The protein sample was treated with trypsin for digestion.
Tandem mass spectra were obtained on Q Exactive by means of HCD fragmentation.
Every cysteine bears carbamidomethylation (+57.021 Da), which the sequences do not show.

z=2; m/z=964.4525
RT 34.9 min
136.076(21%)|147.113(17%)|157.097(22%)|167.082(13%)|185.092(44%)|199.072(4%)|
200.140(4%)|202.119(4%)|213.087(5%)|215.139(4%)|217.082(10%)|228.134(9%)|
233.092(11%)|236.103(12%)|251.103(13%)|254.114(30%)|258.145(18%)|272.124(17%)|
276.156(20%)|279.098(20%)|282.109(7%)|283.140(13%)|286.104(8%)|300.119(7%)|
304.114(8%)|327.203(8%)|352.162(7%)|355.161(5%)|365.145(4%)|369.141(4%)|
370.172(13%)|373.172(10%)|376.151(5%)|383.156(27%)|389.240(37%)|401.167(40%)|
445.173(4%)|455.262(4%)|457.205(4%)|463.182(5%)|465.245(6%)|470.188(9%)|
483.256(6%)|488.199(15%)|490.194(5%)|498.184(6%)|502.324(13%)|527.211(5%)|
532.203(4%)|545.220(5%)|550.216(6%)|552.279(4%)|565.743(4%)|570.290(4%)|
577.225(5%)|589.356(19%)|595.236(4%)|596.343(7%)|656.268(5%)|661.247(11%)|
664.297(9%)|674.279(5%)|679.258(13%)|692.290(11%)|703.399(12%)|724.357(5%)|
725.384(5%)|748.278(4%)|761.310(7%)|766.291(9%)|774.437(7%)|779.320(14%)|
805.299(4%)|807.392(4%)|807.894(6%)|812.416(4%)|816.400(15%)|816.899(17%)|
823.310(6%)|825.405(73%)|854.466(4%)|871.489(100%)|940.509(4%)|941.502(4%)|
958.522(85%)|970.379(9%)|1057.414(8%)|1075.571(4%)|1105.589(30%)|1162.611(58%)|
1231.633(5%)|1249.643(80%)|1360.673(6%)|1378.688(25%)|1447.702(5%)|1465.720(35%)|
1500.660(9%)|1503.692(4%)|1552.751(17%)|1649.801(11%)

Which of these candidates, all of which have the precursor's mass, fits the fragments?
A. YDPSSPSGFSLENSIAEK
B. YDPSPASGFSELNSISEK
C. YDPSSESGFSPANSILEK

YDPSSESGFSPANSILEK, labeled C. Count the b and y ions that match: 11 for A, 9 for B and 26 for C.

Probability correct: 99%
Interpreted peaks: 147.113 = y1; 276.156 = y2; 389.240 = y3; 502.324 = y4; 589.356 = y5; 703.399 = y6; 774.437 = y7; 871.489 = y8; 958.522 = y9; 1105.589 = y10; 1162.611 = y11; 1249.643 = y12; 1378.688 = y13; 1465.720 = y14; 1552.751 = y15; 1649.801 = y16; 825.405 = y16++; 279.098 = b2; 376.151 = b3; 463.182 = b4; 550.216 = b5; 679.258 = b6; 766.291 = b7; 823.310 = b8; 970.379 = b9; 1057.414 = b10; 258.145 = y2-H2O; 854.466 = y8-NH3; 940.509 = y9-H2O; 941.502 = y9-NH3; 1231.633 = y12-H2O; 1360.673 = y13-H2O; 1447.702 = y14-H2O; 724.357 = y14-H2O++; 816.400 = y16-H2O++; 816.899 = y16-NH3++; 445.173 = b4-H2O; 532.203 = b5-H2O; 661.247 = b6-H2O; 748.278 = b7-H2O; 805.299 = b8-H2O; 251.103 = a2; 157.097 = internal PS-CO; 167.082 = internal PS-H2O; 185.092 = internal PS; 199.072 = internal SE-H2O; 213.087 = internal DP; 217.082 = internal SE; 254.114 = internal PSS-H2O; 272.124 = internal PSS; 282.109 = internal DPS-H2O; 283.140 = internal PAN; 286.104 = internal SSE-H2O; 300.119 = internal DPS; 304.114 = internal SSE; 370.172 = internal SPAN; 401.167 = internal PSSE; 483.256 = internal PANSI; 488.199 = internal PSSES; 545.220 = internal PSSESG; 596.343 = internal PANSIL; 136.076 = immonium Y